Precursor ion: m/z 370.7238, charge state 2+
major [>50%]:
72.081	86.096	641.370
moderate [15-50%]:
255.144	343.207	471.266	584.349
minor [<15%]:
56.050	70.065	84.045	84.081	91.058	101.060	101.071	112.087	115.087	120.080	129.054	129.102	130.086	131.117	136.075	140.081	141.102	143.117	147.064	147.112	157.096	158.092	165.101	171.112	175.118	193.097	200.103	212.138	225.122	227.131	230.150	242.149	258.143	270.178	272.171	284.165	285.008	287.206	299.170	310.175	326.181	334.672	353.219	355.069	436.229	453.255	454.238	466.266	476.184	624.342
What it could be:
  VGLQAPR [secure]
Modified residues: none | Matched intensity: 86% | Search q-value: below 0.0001 | Protein: Chromo domain-containing protein (MEDL_28068, A0A8S3S538) | Species: Mytilus edulis | Residues the ladder does not order: none
Labelled peaks:
ion	m/z
imm. P	70.065
imm. V	72.081
imm. Q-NH3	84.045
imm. L/I	86.096
imm. Q	101.071
imm. R-NH3	112.087
a2	129.102
int GL-CO	143.117
b2	157.096
y1-NH3	158.092
int GL	171.112
y1	175.118
int QA	200.103
int LQ	242.149
y2-NH3	255.144
b3	270.178
y2	272.171
y5-NH3++	284.165
int GLQ	299.170
y3-NH3	326.181
y3	343.207
y4-H2O	453.255
y4-NH3	454.238
y4	471.266
y5	584.349
y6-NH3	624.342
y6	641.370

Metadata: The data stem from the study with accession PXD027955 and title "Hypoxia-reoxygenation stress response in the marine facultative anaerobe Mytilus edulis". The sample is from Mytilus edulis. Conditions of this sample: material: digestive gland mitochondria; extract: phosphoprotein enrichment; treatment: normoxic control. Proteolysis: trypsin. The mass spectrometer was Q Exactive.